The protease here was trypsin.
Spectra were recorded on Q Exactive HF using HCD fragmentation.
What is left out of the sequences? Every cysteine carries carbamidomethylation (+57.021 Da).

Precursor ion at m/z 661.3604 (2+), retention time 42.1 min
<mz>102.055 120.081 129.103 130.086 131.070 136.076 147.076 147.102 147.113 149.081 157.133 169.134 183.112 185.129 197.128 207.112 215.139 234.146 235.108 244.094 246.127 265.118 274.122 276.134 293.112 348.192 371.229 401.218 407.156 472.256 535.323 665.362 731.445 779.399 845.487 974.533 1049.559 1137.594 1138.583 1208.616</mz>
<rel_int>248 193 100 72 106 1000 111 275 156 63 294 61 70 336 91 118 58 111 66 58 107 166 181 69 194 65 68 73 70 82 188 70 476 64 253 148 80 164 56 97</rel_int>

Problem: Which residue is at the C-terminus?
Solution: Lysine, K.

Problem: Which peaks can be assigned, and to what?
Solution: {"y1 +K": 147.113, "y4 +FQL": 535.323, "y6 +PV": 731.445, "y7 +N": 845.487, "y8 +E": 974.533, "y9 +Y": 1137.594, "b2 +IA": 185.129, "b3 +Y": 348.192, "y1-H2O": 129.103, "y1-NH3": 130.086, "y3-NH3": 371.229, "a2": 157.133, "PV-CO internal": 169.134, "PV internal": 197.128, "AY-CO internal": 207.112, "AY internal": 235.108, "EN internal": 244.094, "YE-CO internal": 265.118, "FQ internal": 276.134, "YE internal": 293.112, "YEN internal": 407.156, "PVFQ internal": 472.256, "imm E": 102.055, "imm F": 120.081, "imm Y": 136.076}

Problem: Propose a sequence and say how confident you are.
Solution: IAYENPVFQLK
ID confidence: 99%

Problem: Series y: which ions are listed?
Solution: y1, y4, y6, y7, y8 and y9.

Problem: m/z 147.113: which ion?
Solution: What appears at m/z 147.113 is y1, namely the last residue (K), charge 1+.

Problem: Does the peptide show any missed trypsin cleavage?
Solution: None present.